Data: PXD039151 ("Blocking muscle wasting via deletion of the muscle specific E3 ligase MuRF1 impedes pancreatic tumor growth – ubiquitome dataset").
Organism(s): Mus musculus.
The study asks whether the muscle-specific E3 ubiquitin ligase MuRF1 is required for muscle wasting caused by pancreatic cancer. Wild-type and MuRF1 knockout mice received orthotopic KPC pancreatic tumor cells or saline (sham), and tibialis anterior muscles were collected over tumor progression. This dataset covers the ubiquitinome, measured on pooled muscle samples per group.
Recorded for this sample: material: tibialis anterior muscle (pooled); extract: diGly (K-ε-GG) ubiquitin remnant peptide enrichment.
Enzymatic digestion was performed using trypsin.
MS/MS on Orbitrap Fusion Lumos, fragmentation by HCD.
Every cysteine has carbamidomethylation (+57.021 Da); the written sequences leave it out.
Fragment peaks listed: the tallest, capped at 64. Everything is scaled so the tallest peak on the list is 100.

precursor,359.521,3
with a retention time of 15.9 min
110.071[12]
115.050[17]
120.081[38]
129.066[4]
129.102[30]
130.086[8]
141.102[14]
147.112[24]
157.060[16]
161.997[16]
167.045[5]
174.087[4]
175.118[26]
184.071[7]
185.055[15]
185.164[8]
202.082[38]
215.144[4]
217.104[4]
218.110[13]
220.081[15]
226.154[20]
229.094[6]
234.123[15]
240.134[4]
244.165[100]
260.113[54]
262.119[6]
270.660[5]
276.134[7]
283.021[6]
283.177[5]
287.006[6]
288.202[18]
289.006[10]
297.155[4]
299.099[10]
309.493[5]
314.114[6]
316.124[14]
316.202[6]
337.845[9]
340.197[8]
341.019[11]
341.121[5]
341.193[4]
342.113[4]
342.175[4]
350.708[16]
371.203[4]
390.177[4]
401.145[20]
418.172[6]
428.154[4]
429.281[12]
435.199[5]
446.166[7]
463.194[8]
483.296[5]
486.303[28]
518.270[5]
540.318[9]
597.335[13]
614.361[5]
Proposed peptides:
#1 SNNFQK[GG]PK (99%)
PTMs: a diglycine remnant of ubiquitin on K6
Intensity explained: 47%
Bonds covered: 6 of 7
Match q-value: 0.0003
Residues whose order the peaks leave open: S1-N2
Peak identities: 120.081: imm F, 129.102: y1-H2O, 130.086: y1-NH3, 147.112: y1, 174.087: a2, 184.071: b2-H2O, 185.055: b2-NH3, 202.082: b2, 226.154: y2-H2O, 244.165: y2, 299.099: b3-NH3, 316.124: b3, 390.177: internal-NFQ, 435.199: a4, 446.166: b4-NH3, 463.194: b4, 486.303: y3, 518.270: internal-FQK[GG], 597.335: y4-NH3, 614.361: y4